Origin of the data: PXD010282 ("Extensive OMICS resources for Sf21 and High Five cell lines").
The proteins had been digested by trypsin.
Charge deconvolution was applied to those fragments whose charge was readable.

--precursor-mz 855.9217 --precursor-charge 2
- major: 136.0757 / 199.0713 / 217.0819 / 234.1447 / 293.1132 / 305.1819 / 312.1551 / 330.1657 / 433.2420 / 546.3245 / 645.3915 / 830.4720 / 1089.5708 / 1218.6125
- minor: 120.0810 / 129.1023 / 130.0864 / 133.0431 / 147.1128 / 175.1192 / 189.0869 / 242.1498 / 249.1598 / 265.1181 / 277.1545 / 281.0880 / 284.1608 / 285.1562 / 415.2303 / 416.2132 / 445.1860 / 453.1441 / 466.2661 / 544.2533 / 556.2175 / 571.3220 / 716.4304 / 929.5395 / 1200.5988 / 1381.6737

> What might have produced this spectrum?
DTLYEC(+57.02)VNAVLQASK - almost certain, 99%

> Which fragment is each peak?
{"312.1551": "b3-H2O", "136.0757": "immonium Y", "546.3245": "y5", "217.0819": "b2", "830.4720": "y8", "305.1819": "y3", "330.1657": "b3", "1089.5708": "y10", "199.0713": "b2-H2O", "1218.6125": "y11", "433.2420": "y4", "234.1447": "y2", "293.1132": "internal-YE", "645.3915": "y6", "249.1598": "internal-LY-CO", "929.5395": "y9", "129.1023": "y1-H2O", "285.1562": "internal-VNA", "416.2132": "y4-NH3", "716.4304": "y7", "189.0869": "a2", "147.1128": "y1", "445.1860": "internal-C(+57.02)VNA", "1381.6737": "y12", "265.1181": "internal-YE-CO", "277.1545": "internal-LY", "453.1441": "internal-YEC(+57.02)", "242.1498": "internal-LQ", "133.0431": "immonium C(cam)", "130.0864": "y1-NH3", "415.2303": "y4-H2O", "1200.5988": "y11-H2O"}

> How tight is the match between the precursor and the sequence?
Expected m/z 855.9220; deviation -0.3 ppm.